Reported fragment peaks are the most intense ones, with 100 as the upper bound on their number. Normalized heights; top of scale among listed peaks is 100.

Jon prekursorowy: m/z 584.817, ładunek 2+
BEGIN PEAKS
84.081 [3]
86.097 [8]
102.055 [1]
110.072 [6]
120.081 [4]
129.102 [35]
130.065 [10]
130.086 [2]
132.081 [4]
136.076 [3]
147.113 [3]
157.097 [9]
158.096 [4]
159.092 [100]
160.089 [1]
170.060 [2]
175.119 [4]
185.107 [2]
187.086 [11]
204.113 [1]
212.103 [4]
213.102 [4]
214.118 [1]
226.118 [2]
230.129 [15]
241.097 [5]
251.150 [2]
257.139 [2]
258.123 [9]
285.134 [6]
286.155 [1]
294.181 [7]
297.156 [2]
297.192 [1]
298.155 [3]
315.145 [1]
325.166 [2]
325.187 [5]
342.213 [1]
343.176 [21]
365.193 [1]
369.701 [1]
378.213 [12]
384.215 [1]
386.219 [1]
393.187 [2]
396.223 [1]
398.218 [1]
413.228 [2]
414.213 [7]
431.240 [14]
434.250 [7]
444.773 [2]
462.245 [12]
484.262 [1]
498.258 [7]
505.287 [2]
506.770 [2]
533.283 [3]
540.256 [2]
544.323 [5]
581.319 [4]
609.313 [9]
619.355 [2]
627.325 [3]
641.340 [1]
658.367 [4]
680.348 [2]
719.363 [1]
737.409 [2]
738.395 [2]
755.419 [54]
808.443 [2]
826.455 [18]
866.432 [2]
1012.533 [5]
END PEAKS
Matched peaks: 159.09 = immonium W, 755.42 = y6, 129.10 = a2, 343.18 = b3, 826.46 = y7, 230.13 = WA-CO internal, 431.24 = y3, 378.21 = y6++, 462.25 = PNLH internal, 258.12 = WA internal, 157.10 = b2, 609.31 = PNLHF internal, 86.10 = immonium L/I, 498.26 = y8-NH3++, 294.18 = y2, 414.21 = b4, 285.13 = HF internal, 110.07 = immonium H, 325.19 = PNL internal, 1012.53 = y8, 544.32 = y4, 658.37 = y5, 212.10 = PN internal, 120.08 = immonium F, 147.11 = y1, 84.08 = immonium K-NH3, 257.14 = HF-CO internal, 325.17 = b3-H2O, 738.40 = b7, 251.15 = LH internal, 413.23 = y3-H2O, 130.09 = y1-NH3, 506.77 = y8++, 398.22 = LHF internal, 369.70 = y6-NH3++, 386.22 = a4, 396.22 = APNL internal, 365.19 = NLH internal, 641.34 = y5-NH3, 286.16 = VW internal
Peptide call: GVWAPNLHFK, secure
Explained intensity: 80%
Cleavages seen: 8 of 9

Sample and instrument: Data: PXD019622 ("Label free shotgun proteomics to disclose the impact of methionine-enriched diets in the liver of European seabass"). Organism: Dicentrarchus labrax. Experimental condition: material: liver; time: 85 days of feeding. Digestion: trypsin. MS used: Q Exactive.